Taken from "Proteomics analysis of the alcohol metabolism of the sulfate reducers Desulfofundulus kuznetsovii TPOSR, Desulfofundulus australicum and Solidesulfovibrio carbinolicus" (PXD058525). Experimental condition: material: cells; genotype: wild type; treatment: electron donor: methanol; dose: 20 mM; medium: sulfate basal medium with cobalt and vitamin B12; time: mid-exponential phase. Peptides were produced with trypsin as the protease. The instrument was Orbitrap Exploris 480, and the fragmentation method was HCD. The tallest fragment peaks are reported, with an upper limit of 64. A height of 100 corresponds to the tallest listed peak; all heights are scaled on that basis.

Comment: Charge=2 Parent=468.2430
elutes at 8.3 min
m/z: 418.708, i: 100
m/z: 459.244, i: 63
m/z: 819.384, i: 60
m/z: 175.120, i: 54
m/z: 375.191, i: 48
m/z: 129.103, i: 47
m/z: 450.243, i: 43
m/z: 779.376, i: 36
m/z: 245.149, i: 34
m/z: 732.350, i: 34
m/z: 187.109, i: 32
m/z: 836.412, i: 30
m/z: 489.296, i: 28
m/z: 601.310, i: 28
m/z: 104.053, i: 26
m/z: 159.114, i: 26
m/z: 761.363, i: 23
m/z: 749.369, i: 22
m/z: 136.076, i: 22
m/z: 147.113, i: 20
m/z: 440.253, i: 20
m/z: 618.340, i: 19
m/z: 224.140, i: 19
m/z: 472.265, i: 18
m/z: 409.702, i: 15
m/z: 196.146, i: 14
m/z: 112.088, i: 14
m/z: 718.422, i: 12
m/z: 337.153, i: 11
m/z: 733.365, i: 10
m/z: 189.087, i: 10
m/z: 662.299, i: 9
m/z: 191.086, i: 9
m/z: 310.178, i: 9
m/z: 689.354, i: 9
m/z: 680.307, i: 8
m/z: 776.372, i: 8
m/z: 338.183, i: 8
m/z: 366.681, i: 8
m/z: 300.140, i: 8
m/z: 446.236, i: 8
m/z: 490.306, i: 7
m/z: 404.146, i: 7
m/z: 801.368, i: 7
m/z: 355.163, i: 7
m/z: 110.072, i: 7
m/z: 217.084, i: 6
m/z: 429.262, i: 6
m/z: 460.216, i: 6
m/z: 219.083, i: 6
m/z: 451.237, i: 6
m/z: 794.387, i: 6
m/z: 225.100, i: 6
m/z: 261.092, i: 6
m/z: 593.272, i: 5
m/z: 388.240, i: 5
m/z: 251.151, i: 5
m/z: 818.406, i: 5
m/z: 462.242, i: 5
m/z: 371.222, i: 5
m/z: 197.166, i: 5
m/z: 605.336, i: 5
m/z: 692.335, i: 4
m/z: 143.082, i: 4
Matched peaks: [(104.053, "imm. M"), (112.088, "imm. R-17"), (159.114, "a2"), (175.120, "y1"), (187.109, "b2"), (191.086, "SM-28 internal"), (219.083, "SM internal"), (245.149, "y4^2+"), (261.092, "ME internal"), (300.140, "b3-18"), (366.681, "y6-17^2+"), (371.222, "y3-17"), (375.191, "y6^2+"), (388.240, "y3"), (409.702, "y7-18^2+"), (418.708, "y7^2+"), (459.244, "precursor-18^2+"), (472.265, "y4-17"), (489.296, "y4"), (601.310, "y5-17"), (618.340, "y5"), (732.350, "y6-17"), (733.365, "a7"), (749.369, "y6"), (761.363, "b7"), (818.406, "y7-18"), (819.384, "y7-17"), (836.412, "y7")]
Hits:
1. VSMETGRR 0.99
Modifications: none; Backbone bonds with an ion: 6 of 7; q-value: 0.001